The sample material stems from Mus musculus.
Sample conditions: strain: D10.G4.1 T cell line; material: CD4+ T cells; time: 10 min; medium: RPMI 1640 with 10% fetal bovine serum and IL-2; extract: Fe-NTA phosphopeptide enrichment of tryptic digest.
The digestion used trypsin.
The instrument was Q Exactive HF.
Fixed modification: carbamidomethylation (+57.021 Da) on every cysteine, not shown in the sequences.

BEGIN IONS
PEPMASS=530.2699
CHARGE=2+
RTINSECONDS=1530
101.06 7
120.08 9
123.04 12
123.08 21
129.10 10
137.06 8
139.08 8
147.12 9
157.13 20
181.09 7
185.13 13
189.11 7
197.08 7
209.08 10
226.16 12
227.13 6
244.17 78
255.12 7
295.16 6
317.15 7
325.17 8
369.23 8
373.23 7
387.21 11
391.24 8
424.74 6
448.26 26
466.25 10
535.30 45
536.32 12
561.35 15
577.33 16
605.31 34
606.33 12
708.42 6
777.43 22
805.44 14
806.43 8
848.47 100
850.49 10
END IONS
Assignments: 848.47 (y8-H3PO4), 244.17 (y2), 448.26 (y4), 777.43 (y7-H3PO4), 157.13 (a2), 561.35 (y5), 185.13 (b2), 129.10 (y1-H2O), 147.12 (y1), 120.08 (imm(F)), 391.24 (y3), 373.23 (y3-H2O), 424.74 (y8-H3PO4²⁺), 708.42 (y6)
Top hit: IAS(+79.97)FLGFPK
Confidence: 99%
Alternatives: none in contention
Error: +4.8 ppm
Explained intensity: 51%
Protein's organism: Mus musculus